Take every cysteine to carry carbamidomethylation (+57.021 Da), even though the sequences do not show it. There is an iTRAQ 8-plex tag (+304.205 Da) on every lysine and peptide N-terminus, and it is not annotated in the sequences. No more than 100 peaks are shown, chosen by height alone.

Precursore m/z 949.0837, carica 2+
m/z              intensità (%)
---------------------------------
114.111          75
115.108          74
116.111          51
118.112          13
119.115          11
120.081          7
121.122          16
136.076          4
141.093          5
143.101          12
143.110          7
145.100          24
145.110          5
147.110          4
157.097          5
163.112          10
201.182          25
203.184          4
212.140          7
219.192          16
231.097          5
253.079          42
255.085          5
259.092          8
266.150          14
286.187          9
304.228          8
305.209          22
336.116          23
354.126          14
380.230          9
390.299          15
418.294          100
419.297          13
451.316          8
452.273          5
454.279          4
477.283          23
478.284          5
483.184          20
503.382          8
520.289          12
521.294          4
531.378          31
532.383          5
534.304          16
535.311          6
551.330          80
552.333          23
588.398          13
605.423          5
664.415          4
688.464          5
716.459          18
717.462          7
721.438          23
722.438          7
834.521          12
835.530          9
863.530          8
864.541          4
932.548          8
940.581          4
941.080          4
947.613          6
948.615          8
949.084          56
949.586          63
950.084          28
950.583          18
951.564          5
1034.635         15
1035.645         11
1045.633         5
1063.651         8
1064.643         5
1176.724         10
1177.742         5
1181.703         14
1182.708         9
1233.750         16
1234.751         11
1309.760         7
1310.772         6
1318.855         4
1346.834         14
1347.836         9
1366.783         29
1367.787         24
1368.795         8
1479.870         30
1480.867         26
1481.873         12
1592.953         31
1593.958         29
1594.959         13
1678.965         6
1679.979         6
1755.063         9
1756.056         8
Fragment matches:
b1	418.294
y5	551.330
tag reporter	114.111
tag reporter	115.108
p^2 isotope	949.586
p^2	949.084
tag reporter	116.111
b2	531.378
y14	1479.870
y13	1366.783
p^2 2nd isotope	950.084
y14 isotope	1480.867
y13 isotope	1367.787
y7	721.438
y5 isotope	552.333
b4	716.459
p^2 3rd isotope	950.583
tag reporter	121.122
b9	1233.750
y5-NH3	534.304
y10	1034.635
a1	390.299
y11	1181.703
PPA internal	266.150
b10	1346.834
tag reporter	118.112
b3	588.398
b1 isotope	419.297
y8	834.521
y14 2nd isotope	1481.873
b9 isotope	1234.751
a7	1035.645
tag reporter	119.115
b8	1176.724
a5	835.530
y11 isotope	1182.708
y2	286.187
b10 isotope	1347.836
y13 2nd isotope	1368.795
b5	863.530
a2	503.382
b6-H2O	932.548
b7	1063.651
y7 isotope	722.438
y12	1309.760
b4 isotope	717.462
y5-NH3 isotope	535.311
y12 isotope	1310.772
a4	688.464
b2 isotope	532.383
b7-H2O	1045.633
p-NH3^2 isotope	941.080
y4	454.279
p-NH3^2	940.581
y6	664.415
b5 isotope	864.541
Peptide call: LLGQFSLIGIPPAPR[Methyl] - probable
Formula: C83[13C]7H149N22[15N]O21
Monoisotopic mass: 1896.1504 Da
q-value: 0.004
Residues whose order the peaks leave open: S6-L7, P12-A13, P14-R15

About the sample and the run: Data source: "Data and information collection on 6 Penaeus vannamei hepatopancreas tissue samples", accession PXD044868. The sample derives from Penaeus vannamei. Recorded for this sample: material: hepatopancreas; treatment: white spot syndrome virus infection; time: 12 h post infection. Protease used: trypsin. Spectra from Q Exactive HF.